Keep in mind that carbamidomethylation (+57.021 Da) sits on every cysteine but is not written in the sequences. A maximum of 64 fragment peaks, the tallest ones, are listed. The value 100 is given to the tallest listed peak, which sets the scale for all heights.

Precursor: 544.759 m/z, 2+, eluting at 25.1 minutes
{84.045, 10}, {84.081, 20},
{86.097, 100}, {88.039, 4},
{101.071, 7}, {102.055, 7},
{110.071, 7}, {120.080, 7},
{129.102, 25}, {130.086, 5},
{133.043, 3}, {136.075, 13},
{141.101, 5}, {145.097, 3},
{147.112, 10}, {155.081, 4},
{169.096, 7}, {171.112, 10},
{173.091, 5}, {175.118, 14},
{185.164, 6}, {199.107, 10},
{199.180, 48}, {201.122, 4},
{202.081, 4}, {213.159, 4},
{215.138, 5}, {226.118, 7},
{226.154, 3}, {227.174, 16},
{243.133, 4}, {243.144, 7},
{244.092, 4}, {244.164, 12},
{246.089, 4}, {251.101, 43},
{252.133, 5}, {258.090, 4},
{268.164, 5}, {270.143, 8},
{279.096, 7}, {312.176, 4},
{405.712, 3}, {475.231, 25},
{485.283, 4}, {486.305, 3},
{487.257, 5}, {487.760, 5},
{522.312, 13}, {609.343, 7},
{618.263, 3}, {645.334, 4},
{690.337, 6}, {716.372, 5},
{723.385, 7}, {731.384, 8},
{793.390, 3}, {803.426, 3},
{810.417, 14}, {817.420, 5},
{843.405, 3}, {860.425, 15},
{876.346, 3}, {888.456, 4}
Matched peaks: 86.097 immonium L/I, 88.039 a1, 110.071 immonium H, 136.075 immonium Y, 175.118 y1, 251.101 a2, 279.096 b2, 312.176 y2, 405.712 y7²⁺, 522.312 y4, 609.343 y5, 723.385 y6, 793.390 y7-NH3, 810.417 y7
Assignment: DYSNSPLHR, probability 99%
Mods: none; Formula: C46H69N15O16; Matched intensity: 38%; Backbone bonds with an ion: 6 of 8; From protein: Polypyrimidine tract-binding protein 1 (PTBP1, A0A671UKX6); Residues: 479-487; Precursor neutral mass: 1087.503 Da; Residues the ladder does not order: D1-Y2, P6-L7
Probably mixed in: TPATAAVPCAK, charge 2, m/z 543.78; its peaks: 147.112 y1, 199.107 b2, 270.143 b3, 475.231 y4, 645.334 y6, 716.372 y7, 817.420 y8, 888.456 y9

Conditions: Material from Sparus aurata was analysed. Sample conditions: material: skin mucus; treatment: hypoxia. Proteins were subjected to digestion with trypsin. The mass spectrometer was Q Exactive.